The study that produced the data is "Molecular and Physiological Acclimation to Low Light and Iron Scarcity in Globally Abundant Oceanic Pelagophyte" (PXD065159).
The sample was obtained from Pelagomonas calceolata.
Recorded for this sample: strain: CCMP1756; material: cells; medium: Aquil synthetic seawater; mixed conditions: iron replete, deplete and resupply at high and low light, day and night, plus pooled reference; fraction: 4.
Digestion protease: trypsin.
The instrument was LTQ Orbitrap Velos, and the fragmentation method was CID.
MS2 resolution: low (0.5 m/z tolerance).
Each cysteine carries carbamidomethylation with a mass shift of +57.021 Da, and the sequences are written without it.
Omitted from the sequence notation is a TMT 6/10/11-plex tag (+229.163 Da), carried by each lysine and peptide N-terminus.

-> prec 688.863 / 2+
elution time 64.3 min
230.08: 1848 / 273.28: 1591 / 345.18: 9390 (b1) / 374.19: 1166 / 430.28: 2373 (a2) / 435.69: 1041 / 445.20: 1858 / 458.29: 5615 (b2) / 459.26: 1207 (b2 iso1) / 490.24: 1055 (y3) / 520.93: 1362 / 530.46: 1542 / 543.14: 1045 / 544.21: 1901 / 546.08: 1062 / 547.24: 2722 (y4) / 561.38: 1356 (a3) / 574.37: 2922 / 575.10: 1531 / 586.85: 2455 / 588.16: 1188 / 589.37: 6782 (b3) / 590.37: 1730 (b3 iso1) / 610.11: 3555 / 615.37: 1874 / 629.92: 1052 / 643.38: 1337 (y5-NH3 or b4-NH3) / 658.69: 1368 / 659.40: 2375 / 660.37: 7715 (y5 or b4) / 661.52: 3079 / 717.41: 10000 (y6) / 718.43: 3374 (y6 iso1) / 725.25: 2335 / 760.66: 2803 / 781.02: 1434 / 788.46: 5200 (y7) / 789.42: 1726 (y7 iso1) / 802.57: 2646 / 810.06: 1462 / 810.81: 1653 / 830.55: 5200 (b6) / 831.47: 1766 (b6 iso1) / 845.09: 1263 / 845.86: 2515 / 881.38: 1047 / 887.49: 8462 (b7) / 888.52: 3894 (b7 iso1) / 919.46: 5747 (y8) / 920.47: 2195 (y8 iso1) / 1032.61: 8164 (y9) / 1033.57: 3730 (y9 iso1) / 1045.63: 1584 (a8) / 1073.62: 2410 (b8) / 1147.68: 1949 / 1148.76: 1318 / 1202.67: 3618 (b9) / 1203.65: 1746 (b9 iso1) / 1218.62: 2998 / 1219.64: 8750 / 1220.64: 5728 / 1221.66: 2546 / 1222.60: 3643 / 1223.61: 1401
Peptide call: DLMAGLGWER
ID confidence: very strong, 99%
PTMs: only the fixed ones
Elemental formula: C58[13C]4H98N15[15N]O17S
Intensity explained: 58%
Bonds covered: 8 of 9